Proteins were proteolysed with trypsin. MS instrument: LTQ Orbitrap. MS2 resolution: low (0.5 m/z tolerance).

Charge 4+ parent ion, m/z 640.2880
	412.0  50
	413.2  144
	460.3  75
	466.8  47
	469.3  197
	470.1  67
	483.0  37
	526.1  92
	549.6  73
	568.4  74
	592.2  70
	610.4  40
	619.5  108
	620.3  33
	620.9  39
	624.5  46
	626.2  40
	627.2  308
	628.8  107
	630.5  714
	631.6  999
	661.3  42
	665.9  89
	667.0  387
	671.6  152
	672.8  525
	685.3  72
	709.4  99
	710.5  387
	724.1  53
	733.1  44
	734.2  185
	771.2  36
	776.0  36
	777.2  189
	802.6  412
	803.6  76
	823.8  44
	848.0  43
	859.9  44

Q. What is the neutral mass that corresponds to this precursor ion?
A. A neutral mass of 2557.123 Da follows from (m/z − 1.00728) × 4.

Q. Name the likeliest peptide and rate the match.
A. QTEALQNQAQHQEDDHSQMGTR[+6.0201]
Match probability: 0.99

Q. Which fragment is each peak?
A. 413.2 = b4-NH3; 469.3 = y8++; 672.8 = y17+++; 685.3 = y6; 710.5 = y18+++; 734.2 = y19+++; 777.2 = y20+++; 802.6 = b14-H2O++

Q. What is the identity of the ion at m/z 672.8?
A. The peak at m/z 672.8 is the ion y17+++, which here means the last 17 residues (QNQAQHQEDDHSQMGTR), charge 3+.